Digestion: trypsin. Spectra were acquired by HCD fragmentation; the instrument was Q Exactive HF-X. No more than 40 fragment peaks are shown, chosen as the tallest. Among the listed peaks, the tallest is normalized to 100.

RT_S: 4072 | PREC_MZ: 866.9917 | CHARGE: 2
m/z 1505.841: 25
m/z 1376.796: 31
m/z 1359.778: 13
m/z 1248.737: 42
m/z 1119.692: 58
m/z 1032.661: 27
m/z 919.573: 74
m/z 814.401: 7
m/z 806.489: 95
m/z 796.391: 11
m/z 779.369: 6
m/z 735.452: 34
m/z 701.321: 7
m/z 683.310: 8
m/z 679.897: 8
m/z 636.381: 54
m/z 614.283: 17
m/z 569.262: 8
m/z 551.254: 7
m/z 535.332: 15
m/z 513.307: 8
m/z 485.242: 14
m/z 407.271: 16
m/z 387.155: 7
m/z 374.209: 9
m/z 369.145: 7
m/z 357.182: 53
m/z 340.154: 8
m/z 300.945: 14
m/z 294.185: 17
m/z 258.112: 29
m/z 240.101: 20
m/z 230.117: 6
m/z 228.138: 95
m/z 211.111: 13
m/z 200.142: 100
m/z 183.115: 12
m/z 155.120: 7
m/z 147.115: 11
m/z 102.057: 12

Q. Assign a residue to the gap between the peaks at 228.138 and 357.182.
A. Gap 129.044: glutamate (E), residue mass 129.043.

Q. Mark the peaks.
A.
y1	147.115
y2	294.185
y3	407.271
y4	535.332
y5	636.381
y6	735.452
y7	806.489
y8	919.573
y9	1032.661
y10	1119.692
y11	1248.737
y12	1376.796
y13	1505.841
b2	228.138
b3	357.182
b4	485.242
b5	614.283
b6	701.321
b7	814.401
y12-17	1359.778
y12-18^2	679.897
b2-17	211.111
b3-17	340.154
b6-18	683.310
b7-18	796.391
a2	200.142
int. TQ	230.117
int. EQ-18	240.101
int. EQ	258.112
int. EQE-18	369.145
int. EQE	387.155
immonium E	102.057

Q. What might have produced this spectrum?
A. NLEQESLIAVTQLFK
Confidence: 99%
Competing matches: -